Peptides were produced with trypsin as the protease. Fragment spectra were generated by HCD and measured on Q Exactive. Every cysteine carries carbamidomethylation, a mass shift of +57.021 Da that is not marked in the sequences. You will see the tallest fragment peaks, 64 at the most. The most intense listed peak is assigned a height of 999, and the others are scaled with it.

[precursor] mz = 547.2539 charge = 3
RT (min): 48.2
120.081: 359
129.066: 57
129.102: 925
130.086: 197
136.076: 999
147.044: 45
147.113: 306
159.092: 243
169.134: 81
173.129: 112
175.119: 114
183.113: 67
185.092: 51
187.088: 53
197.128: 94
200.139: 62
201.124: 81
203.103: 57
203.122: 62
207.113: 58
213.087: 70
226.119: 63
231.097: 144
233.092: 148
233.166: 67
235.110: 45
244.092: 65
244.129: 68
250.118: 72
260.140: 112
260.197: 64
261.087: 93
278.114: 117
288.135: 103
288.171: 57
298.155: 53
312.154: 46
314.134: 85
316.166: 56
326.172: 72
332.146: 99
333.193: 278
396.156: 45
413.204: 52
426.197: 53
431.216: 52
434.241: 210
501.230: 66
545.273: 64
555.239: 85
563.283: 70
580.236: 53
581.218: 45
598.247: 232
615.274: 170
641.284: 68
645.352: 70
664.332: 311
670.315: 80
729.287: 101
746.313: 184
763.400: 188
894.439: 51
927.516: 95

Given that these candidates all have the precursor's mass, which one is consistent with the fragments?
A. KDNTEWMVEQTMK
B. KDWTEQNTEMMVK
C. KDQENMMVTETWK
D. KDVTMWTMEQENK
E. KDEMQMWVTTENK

KDQENMMVTETWK (C). Counting the matched b and y ions gives 2 for A, 2 for B, 11 for C, 2 for D and 3 for E.

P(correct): 99%
What each peak is: {"147.113": "y1", "333.193": "y2", "434.241": "y3", "563.283": "y4", "664.332": "y5", "763.400": "y6", "894.439": "y7", "244.129": "b2", "501.230": "b4", "615.274": "b5", "746.313": "b6", "129.102": "y1-H2O", "130.086": "y1-NH3", "316.166": "y2-NH3", "545.273": "y4-H2O", "226.119": "b2-H2O", "598.247": "b5-NH3", "729.287": "b6-NH3", "314.134": "int. TET-H2O", "332.146": "int. TET", "431.216": "int. VTET", "159.092": "immonium W"}